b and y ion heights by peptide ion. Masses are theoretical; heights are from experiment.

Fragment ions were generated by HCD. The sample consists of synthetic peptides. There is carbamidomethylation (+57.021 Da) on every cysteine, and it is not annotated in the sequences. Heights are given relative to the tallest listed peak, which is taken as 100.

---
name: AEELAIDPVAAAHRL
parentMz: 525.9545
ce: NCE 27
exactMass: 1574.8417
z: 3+
mz: [201.0870, 248.6532, 284.1717, 288.2030, 319.6903, 330.1296, 369.2245, 417.7509, 425.2619, 443.2137, 475.2643, 496.2990, 514.2507, 531.8063, 567.3362, 623.8669, 627.3348, 638.3733, 688.3882, 737.4417, 742.3618, 752.9095, 834.4944, 949.5214, 1062.6055, 1133.6426]
height: [83, 1, 2, 4, 5, 43, 1, 82, 8, 10, 63, 15, 6, 48, 100, 40, 2, 39, 37, 6, 3, 2, 48, 27, 5, 3]
annotation: ["b2", "y4²⁺", "y5²⁺", "y2", "y6²⁺", "b3", "y7²⁺", "y8²⁺", "y3", "b4", "y9²⁺", "y4", "b5", "y10²⁺", "y5", "y12²⁺", "b6", "y6", "y13²⁺", "y7", "b7", "y14²⁺", "y8", "y9", "y10", "y11"]

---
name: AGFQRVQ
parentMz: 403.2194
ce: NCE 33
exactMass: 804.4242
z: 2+
mz: [129.0659, 147.0764, 246.1448, 276.1343, 339.1901, 402.2459, 530.3045, 560.2939, 659.3624, 677.3729, 734.3944]
height: [11, 19, 5, 7, 4, 33, 100, 14, 2, 34, 53]
annotation: ["b2", "y1", "y2", "b3", "y5²⁺", "y3", "y4", "b5", "b6", "y5", "y6"]

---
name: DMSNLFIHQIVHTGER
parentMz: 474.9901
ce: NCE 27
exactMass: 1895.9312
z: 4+
mz: [175.1190, 247.0747, 300.1484, 334.1067, 359.5247, 361.1830, 397.2194, 406.2247, 446.2422, 462.2307, 470.2540, 483.9369, 521.9512, 538.7834, 550.9619, 594.6420, 595.3254, 599.2896, 600.2975, 668.8597, 698.3580, 725.4017, 782.4232, 811.4421, 939.5007]
height: [6, 16, 9, 2, 5, 5, 5, 2, 17, 26, 7, 18, 11, 52, 100, 2, 38, 16, 6, 62, 15, 30, 5, 9, 9]
annotation: ["y1", "b2", "y5²⁺", "b3", "y9³⁺", "y3", "y10³⁺", "y7²⁺", "y11³⁺", "y4", "y8²⁺", "y12³⁺", "y13³⁺", "y9²⁺", "y14³⁺", "y15³⁺", "y10²⁺", "y5", "b10²⁺", "y11²⁺", "y6", "y12²⁺", "y13²⁺", "y7", "y8"]

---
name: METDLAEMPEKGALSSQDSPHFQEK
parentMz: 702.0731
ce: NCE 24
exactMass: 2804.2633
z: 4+
mz: [147.1128, 261.0904, 276.1554, 362.1380, 393.2007, 404.2140, 436.7167, 477.1650, 551.2824, 590.2490, 601.7755, 628.9744, 645.2914, 661.2861, 672.6545, 688.3413, 702.3127, 715.6688, 739.3478, 765.8628, 777.0425, 785.3940, 790.3287, 815.3848, 829.9103, 849.0674, 872.4261, 887.0599, 892.0815, 921.3692, 942.9579, 987.4531, 1008.4782, 1072.9995, 1108.5181]
height: [3, 49, 3, 8, 3, 1, 5, 5, 3, 4, 3, 11, 7, 5, 11, 3, 76, 16, 42, 4, 18, 7, 3, 19, 3, 100, 4, 4, 24, 1, 14, 4, 5, 5, 5]
annotation: ["y1", "b2", "y2", "b3", "y6²⁺", "y3", "y7²⁺", "b4", "y4", "b5", "y10²⁺", "y17³⁺", "y11²⁺", "b6", "y18³⁺", "y5", "b13²⁺", "y19³⁺", "y20³⁺", "y14²⁺", "y21³⁺", "y6", "b7", "y22³⁺", "y15²⁺", "y23³⁺", "y7", "b24³⁺", "y24³⁺", "b8", "y17²⁺", "y8", "y18²⁺", "y19²⁺", "y20²⁺"]